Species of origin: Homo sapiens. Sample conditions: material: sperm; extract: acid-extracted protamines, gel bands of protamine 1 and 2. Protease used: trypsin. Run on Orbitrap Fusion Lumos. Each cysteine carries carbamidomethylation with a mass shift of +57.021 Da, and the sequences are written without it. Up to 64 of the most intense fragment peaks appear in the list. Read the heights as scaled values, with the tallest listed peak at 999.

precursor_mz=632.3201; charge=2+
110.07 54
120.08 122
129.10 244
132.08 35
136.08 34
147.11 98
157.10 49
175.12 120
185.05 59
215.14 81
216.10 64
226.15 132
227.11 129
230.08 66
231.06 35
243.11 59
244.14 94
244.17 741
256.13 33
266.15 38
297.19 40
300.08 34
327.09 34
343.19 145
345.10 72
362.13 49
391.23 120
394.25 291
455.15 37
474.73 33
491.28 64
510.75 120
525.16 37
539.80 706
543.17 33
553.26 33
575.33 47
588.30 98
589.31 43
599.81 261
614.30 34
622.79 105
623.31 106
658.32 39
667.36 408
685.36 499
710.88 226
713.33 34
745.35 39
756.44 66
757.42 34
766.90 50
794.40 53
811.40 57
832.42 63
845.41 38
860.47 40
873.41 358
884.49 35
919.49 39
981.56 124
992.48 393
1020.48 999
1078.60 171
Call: SRPETSSQFPK
Reliability: 99%
Modified residues: none; Elemental formula: C54H86N16O19; Precursor error: +0.1 ppm; Explained intensity: 45%; Cleavages seen: 7 of 10; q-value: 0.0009; Protein match: Uncharacterized protein SPEM3 (SPEM3, A0A1B0GUW6); Protein's organism: Homo sapiens; Measured neutral mass: 1262.626 Da; Specificity: one end was not made by the enzyme; Order not fixed by the main ion series: S1-R2, P3-E4, T5-S6
Peak labels:
110.07 54 ?
120.08 122 immonium F
129.10 244 y1-H2O
132.08 35 ?
136.08 34 ?
147.11 98 y1
157.10 49 ?
175.12 120 ?
185.05 59 ?
215.14 81 ?
216.10 64 ?
226.15 132 y2-H2O
227.11 129 b2-NH3
230.08 66 ?
231.06 35 ?
243.11 59 ?
244.14 94 b2
244.17 741 y2
256.13 33 ?
266.15 38 ?
297.19 40 ?
300.08 34 ?
327.09 34 ?
343.19 145 ?
345.10 72 ?
362.13 49 ?
391.23 120 y3
394.25 291 ?
455.15 37 ?
474.73 33 ?
491.28 64 ?
510.75 120 y9(2+)
525.16 37 ?
539.80 706 ?
543.17 33 ?
553.26 33 ?
575.33 47 ?
588.30 98 ?
589.31 43 ?
599.81 261 ?
614.30 34 ?
622.79 105 ?
623.31 106 precursor-H2O(2+)
658.32 39 b6
667.36 408 ?
685.36 499 ?
710.88 226 ?
713.33 34 ?
745.35 39 b7
756.44 66 ?
757.42 34 ?
766.90 50 ?
794.40 53 y7
811.40 57 ?
832.42 63 ?
845.41 38 a8
860.47 40 ?
873.41 358 b8
884.49 35 ?
919.49 39 ?
981.56 124 ?
992.48 393 a9
1020.48 999 b9
1078.60 171 ?